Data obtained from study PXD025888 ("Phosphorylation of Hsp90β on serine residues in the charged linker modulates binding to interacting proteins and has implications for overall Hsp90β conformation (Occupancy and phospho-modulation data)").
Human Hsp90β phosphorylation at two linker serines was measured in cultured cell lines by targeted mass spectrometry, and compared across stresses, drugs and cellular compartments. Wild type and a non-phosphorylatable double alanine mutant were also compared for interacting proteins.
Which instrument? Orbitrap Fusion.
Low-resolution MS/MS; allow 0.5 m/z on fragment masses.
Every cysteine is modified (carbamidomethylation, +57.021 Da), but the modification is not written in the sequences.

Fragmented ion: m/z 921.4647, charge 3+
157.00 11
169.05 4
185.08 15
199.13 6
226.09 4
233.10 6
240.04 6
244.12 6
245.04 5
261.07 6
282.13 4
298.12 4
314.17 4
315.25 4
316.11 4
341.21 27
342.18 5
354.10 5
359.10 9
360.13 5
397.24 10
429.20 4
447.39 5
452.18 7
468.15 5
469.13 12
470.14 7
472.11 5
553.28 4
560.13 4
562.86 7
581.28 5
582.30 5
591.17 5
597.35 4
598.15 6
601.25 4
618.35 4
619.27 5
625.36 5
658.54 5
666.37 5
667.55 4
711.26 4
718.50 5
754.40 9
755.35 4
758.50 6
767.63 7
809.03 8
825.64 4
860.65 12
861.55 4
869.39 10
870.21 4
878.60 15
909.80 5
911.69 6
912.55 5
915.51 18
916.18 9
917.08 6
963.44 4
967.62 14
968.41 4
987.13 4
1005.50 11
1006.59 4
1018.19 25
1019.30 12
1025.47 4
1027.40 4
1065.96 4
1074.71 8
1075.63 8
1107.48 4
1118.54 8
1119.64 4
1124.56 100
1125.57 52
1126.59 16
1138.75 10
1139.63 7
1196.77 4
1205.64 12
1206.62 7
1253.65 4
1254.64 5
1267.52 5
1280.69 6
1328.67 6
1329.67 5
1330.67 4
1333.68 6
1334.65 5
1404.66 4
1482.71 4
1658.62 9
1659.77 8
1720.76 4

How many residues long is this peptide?
The peptide has 24 residues.

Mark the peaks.
185.08 = y1, 298.12 = y2, 397.24 = y3, 199.13 = y3 2+, 625.36 = y5, 754.40 = y6, 869.39 = y7, 1005.50 = y8, 1118.54 = y9, 1205.64 = y10, 1333.68 = y11, 1404.66 = y12, 860.65 = y15 2+, 967.62 = y17 2+, 1018.19 = y18 2+, 1074.71 = y19 2+, 1196.77 = y21 2+, 1253.65 = y22 2+, 240.04 = b2-NH3, 354.10 = b3-NH3, 468.15 = b4-H2O, 598.15 = b5-NH3, 711.26 = b6-NH3, 1025.47 = b9-H2O, 469.13 = b4-NH3 or y12 3+, 915.51 = p-H2O 3+, 755.35 = y6 13C, 870.21 = y7 13C, 1006.59 = y8 13C, 1119.64 = y9 13C, 1206.62 = y10 13C, 1334.65 = y11 13C

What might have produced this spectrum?
QQNDELTTLADEAQSLK[+8.0142]DEIDVLR[+10.0083] (prob. 99%)

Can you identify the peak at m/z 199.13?
m/z 199.13, ion y3 2+, the last 3 residues (VLR), charge 2+.

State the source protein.
Protein Hook homolog 3 (HOOK3, Q86VS8), residues 284 to 307.

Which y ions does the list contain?
y1, y2, y3, y5, y6, y7, y8, y9, y10, y11, y12, y15, y17, y18, y19, y21 and y22.